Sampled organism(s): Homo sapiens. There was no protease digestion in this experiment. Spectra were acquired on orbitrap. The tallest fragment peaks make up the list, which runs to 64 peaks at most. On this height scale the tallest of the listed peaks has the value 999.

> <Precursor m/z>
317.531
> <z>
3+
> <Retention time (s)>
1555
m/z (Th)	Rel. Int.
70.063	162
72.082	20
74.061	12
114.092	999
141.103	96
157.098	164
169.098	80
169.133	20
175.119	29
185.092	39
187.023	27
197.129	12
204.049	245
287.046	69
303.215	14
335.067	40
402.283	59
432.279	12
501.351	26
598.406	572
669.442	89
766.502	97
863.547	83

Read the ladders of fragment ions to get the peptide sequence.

The precursor has m/z 317.531 and charge 3+, which gives a neutral mass of 949.571 Da.

y series, C-terminal end first, starting from the mass of water plus a proton (19.018):
y1 175.119: +156.101 = R
y2 303.215: +128.096 = K
y3 402.283: +99.068 = V
y4 501.351: +99.068 = V
y5 598.406: +97.055 = P
y6 669.442: +71.036 = A
y8 863.547: +194.105 = possibly P + P
Difference between MH+ and the last y ion: 87.03 = S

Together the steps give S[194.105]APVVKR, with each open stretch written as its mass.

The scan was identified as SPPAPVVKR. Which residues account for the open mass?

PP weighs 194.106, for the gap of 194.105.
The whole peptide comes to 949.571 Da, against 949.571 measured.

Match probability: 99%
Interpreted peaks:
  175.12 y1
  303.22 y2
  402.28 y3
  501.35 y4
  598.41 y5
  669.44 y6
  863.55 y8
  432.28 y8²⁺
  185.09 b2
  157.10 a2
  141.10 internal-PA-CO
  169.10 internal-PA
  169.13 internal-PV-CO
  197.13 internal-PV
  72.08 immonium V